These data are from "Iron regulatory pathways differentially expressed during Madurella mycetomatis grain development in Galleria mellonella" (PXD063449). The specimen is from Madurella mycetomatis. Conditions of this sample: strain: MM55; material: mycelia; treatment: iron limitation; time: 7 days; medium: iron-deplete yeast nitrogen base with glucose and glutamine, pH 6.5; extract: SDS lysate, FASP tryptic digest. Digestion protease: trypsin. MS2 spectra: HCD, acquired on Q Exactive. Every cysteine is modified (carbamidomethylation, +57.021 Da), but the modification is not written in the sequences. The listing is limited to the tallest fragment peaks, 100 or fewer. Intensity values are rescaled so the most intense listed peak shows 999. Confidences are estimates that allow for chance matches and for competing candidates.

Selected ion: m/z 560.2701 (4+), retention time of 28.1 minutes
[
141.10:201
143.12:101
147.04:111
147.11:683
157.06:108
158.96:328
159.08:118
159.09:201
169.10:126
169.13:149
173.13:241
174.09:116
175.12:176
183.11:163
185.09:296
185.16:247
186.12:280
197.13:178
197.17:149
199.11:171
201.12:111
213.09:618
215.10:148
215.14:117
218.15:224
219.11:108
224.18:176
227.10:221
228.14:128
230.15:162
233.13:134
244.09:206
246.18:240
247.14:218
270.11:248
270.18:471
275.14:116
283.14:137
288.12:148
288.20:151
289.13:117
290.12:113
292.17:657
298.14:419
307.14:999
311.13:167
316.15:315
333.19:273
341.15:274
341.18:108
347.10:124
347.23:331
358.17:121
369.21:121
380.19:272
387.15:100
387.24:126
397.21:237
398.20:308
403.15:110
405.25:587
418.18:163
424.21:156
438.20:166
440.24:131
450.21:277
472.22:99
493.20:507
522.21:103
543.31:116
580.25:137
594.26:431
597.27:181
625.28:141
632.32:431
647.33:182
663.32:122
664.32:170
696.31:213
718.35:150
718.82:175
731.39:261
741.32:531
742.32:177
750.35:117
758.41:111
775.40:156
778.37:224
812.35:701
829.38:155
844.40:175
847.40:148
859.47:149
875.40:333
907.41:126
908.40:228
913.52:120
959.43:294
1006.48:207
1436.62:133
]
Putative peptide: YKIPDGKPENHFAFTGECK - 99%
Modified residues: only the fixed ones; Calculated monoisotopic mass: 2237.0575 Da; Intensity explained: 36%; Bonds covered: 10 of 18; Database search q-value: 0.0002; Organism: Madurella mycetomatis
Labelled peaks:
y1: 147.11
internal PDG: 270.11
b2-NH3: 275.14
internal TGE: 288.12
y2-H2O: 289.13
y2-NH3: 290.12
b2: 292.17
y2: 307.14
internal PEN: 341.15
internal GEC: 347.10
b3-H2O: 387.24
internal PDGK: 398.20
b3: 405.25
y3-H2O: 418.18
y4: 493.20
y5: 594.26
internal PENHF: 625.28
internal PENHFA: 696.31
y12²⁺: 718.82
y6: 741.32
y7: 812.35
y16-H2O²⁺: 908.40
y8: 959.43
y12: 1436.62